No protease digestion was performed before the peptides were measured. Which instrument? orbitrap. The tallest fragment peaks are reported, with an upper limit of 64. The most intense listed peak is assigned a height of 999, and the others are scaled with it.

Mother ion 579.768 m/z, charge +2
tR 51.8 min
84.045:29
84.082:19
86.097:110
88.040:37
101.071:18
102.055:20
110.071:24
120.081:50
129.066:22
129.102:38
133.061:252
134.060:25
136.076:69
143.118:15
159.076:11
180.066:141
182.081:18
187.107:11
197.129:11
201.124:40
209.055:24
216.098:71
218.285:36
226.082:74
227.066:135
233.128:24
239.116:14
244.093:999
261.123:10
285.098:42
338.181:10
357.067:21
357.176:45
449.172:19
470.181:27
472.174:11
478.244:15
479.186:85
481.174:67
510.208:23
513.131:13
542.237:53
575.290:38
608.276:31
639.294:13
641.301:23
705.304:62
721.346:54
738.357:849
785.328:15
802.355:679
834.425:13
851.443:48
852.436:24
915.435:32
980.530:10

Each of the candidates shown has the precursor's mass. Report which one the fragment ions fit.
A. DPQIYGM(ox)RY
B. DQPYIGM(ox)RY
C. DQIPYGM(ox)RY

Best fit: C
Totals of matched b and y ions: 4 for A, 5 for B and 8 for C.

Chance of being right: 99%
Assigned peaks: immonium Q-NH3 (84.05); immonium L/I (86.10); a1 (88.04); immonium Q (101.07); immonium Y (136.08); y1 (182.08); a2 (216.10); b2-H2O (226.08); b2-NH3 (227.07); int(PY-CO) (233.13); b2 (244.09); int(PY) (261.12); y2 (338.18); b3 (357.18); y4-CH4SO (478.24); y4 (542.24); y5-CH4SO (641.30); y5 (705.30); y6-CH4SO (738.36); y6-NH3 (785.33); y6 (802.36); y7-CH4SO (851.44); y7 (915.44)